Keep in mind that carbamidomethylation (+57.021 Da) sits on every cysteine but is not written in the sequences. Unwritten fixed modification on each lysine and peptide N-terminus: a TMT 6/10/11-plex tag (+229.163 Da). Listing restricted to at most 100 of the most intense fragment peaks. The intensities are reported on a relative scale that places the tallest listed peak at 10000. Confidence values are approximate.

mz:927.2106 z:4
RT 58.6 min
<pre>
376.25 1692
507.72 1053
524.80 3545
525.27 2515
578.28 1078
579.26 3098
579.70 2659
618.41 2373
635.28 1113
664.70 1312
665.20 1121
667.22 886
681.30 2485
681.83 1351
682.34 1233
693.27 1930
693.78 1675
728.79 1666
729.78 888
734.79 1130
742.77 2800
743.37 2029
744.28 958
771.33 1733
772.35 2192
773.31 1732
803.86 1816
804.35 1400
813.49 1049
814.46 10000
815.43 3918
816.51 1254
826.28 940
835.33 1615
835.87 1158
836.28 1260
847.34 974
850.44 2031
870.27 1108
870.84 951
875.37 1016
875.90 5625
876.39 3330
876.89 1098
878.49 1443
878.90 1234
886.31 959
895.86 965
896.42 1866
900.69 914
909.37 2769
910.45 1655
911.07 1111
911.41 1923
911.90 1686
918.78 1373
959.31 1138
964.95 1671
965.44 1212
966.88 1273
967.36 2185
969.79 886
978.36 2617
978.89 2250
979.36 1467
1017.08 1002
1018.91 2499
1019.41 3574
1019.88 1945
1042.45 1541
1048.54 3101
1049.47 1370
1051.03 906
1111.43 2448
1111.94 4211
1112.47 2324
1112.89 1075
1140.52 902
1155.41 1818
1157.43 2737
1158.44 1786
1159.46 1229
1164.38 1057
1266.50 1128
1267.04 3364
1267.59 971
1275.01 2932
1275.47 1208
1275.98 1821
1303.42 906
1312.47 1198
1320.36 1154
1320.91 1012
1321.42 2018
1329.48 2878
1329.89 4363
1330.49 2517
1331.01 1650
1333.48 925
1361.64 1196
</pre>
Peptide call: GSGFGHNGVDGNGVGQSQAGSGSTPSEPHPVLEK (0.99)
Modified residues: only the fixed ones
Monoisotopic mass: 3704.8185 Da
Intensity explained: 38%
Cleavages seen: 16 of 33
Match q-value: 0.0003
Source protein: YTH domain-containing family protein 2 (YTHDF2, Q9Y5A9)
Position in protein: 358-391
Species: Homo sapiens
Precursor neutral mass: 3704.813 Da
Order not shown by the fragments: G1-F4, G8-V9, G11-G13, V14-G15, Q18-A19, G20-T24, P25-E27, P28-H29, P30-V31, L32-E33
Peak annotations: y1 376.25; y7++ 524.80; b4 578.28; b10++ 579.26; y3 618.41; b5 635.28; b13++ 693.27; b15++ 771.33; b6 772.35; y5 814.46; y5 M+1 815.43; y15++ 875.90; b17++ 878.90; b7 886.31; b19++ 978.36; y18++ 1019.41; b9 1042.45; y7 1048.54; y7 M+1 1049.47; y20++ or y32+++ 1111.94; b10 1157.43; b10 M+1 1158.44; y24++ 1275.01; b27++ 1329.89; y10 1361.64

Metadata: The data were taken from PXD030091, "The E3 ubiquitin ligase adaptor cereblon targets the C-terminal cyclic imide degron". Species in the dataset: Homo sapiens and Bos taurus. Recorded for this sample: strain: HEK293T; material: cells. The peptides come from proteins digested with trypsin. Instrument and fragmentation method: Orbitrap Fusion Lumos, CID. Low-resolution MS/MS; allow 0.5 m/z on fragment masses.